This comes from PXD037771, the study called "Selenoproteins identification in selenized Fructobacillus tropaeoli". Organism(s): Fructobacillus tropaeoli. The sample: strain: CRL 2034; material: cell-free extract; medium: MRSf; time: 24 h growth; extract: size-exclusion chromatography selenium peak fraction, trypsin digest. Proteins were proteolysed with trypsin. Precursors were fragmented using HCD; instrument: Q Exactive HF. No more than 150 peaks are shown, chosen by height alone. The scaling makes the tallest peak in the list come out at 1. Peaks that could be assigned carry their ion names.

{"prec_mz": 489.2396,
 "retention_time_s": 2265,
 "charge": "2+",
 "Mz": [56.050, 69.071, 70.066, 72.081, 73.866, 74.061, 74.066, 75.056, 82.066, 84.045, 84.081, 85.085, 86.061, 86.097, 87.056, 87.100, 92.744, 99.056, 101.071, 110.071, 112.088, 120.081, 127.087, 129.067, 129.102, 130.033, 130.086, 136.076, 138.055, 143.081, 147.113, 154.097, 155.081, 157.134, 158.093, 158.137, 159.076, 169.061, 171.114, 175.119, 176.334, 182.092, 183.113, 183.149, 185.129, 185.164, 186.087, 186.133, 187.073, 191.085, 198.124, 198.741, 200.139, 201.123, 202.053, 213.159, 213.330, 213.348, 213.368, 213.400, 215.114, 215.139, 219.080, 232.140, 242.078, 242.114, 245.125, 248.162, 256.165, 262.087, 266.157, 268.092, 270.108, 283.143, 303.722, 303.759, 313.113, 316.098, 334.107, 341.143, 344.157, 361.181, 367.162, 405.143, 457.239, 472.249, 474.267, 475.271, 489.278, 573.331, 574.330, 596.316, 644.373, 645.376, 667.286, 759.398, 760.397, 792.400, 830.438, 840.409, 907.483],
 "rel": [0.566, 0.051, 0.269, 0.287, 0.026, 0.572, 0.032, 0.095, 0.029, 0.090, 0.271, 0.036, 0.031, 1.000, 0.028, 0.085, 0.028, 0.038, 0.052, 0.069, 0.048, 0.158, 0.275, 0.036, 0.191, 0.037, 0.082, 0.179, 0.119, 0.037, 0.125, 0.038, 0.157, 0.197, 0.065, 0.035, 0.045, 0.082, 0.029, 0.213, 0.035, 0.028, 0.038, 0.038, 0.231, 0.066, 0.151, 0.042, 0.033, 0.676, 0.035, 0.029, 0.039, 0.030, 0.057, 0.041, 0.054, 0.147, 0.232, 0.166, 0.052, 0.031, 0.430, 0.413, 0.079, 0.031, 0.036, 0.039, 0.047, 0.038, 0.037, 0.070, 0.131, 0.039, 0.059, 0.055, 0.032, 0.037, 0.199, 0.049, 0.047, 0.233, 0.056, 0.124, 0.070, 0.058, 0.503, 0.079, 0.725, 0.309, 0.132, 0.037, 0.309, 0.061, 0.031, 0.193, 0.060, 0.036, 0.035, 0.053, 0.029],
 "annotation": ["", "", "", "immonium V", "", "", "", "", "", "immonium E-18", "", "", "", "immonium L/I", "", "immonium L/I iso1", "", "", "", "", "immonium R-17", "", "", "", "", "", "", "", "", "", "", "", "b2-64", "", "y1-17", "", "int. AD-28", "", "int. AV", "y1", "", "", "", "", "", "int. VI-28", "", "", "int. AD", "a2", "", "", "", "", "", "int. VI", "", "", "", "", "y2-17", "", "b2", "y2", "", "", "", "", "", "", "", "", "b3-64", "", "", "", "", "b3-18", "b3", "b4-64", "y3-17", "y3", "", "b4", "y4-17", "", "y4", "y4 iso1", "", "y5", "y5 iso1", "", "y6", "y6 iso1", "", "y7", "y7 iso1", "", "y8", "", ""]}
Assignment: M(+15.99)ADAVIEGR
Match probability: 99%
PTMs: oxidation on M1
Formula: C39H68N12O15S
Monoisotopic mass: 976.4648 Da
Backbone bonds with an ion: 8 of 8
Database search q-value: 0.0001
From protein: Small ribosomal subunit protein uS2 (rpsB, A0A3F3H1K1)
Position in protein: 217-225
Observed mass: 976.465 Da
Residues the ladder does not order: none